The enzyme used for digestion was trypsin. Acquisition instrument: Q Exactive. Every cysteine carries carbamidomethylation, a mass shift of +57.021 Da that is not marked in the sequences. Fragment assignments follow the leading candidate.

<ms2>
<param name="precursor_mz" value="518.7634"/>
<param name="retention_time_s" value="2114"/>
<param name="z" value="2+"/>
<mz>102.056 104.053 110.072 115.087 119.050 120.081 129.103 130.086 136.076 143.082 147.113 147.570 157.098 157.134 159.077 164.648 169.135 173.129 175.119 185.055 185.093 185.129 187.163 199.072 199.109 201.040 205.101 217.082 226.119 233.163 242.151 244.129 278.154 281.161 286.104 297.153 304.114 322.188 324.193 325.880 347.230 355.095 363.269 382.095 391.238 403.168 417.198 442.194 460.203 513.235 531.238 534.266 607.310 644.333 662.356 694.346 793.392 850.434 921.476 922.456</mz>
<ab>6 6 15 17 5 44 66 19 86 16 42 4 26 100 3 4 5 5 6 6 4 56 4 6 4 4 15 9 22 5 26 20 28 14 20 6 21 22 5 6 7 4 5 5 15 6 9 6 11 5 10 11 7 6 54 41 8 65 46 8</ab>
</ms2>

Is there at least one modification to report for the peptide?
None.

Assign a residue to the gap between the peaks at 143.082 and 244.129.
The gap is 101.047, which matches threonine (T), residue mass 101.048.

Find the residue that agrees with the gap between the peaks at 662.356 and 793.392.
Taking the difference yields 131.036, in agreement with methionine (M), residue mass 131.040.

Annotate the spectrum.
147.113 → y(1) +K
347.230 → y(3) +SL
662.356 → y(6) +PSM
793.392 → y(7) +M
143.082 → b(2) +AA
244.129 → b(3) +T
129.103 → y(1)-H2O
130.086 → y(1)-NH3
226.119 → b(3)-H2O
115.087 → a(2)
104.053 → imm(M)

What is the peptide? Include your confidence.
1. AATMPSMSLK, 98%
Apparently also in the isolation window: IAGVSSEIMK [z=2] - b(2) 185.129, b(3) 242.151, y(2) 278.154, y(3) 391.238, y(5) 607.310, y(6) 694.346, y(8) 850.434, y(9) 921.476